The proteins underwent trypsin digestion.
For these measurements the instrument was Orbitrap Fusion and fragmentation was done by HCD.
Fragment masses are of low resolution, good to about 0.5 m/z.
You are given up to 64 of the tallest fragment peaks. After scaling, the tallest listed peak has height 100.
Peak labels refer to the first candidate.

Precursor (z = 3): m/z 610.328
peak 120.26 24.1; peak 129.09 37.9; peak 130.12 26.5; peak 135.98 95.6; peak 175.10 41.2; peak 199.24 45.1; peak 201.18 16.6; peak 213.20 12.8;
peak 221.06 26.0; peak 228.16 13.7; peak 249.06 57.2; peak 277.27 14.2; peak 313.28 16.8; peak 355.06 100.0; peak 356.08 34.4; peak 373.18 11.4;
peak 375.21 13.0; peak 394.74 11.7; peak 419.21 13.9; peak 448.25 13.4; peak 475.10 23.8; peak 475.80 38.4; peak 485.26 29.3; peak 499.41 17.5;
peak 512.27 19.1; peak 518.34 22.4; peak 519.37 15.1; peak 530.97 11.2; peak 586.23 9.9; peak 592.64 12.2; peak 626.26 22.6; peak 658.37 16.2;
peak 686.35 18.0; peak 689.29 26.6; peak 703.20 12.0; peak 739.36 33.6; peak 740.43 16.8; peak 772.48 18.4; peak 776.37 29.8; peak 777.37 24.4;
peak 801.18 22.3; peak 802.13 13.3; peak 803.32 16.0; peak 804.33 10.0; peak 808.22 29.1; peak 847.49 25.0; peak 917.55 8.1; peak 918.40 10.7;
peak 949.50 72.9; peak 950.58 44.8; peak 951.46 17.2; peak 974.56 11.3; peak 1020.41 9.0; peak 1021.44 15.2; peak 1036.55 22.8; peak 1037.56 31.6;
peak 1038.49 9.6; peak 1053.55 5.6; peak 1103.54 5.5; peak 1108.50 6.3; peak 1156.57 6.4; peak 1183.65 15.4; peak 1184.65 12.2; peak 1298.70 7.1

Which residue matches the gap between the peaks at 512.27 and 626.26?
The gap is 113.99, which matches asparagine (N), residue mass 114.04.

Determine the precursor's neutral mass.
Result 1827.962 Da; calc: (m/z − 1.00728) × 3.

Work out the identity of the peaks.
175.10  y1 +R
375.21  y3 +VT
512.27  y4 +H
626.26  y5 +N
739.36  y6 +I
949.50  y8 +PI
475.10  y8 2+
1036.55  y9 +S
1183.65  y10 +F
499.41  y13 3+ +PTN
249.06  a2
135.98  imm Y
740.43  y6 M+1
950.58  y8 M+1
1184.65  y10 M+1

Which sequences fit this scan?
LYGPTNFSPIINHVTR (prob. 99%)

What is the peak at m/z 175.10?
m/z 175.10 = y1; the last residue (R), charge 1+.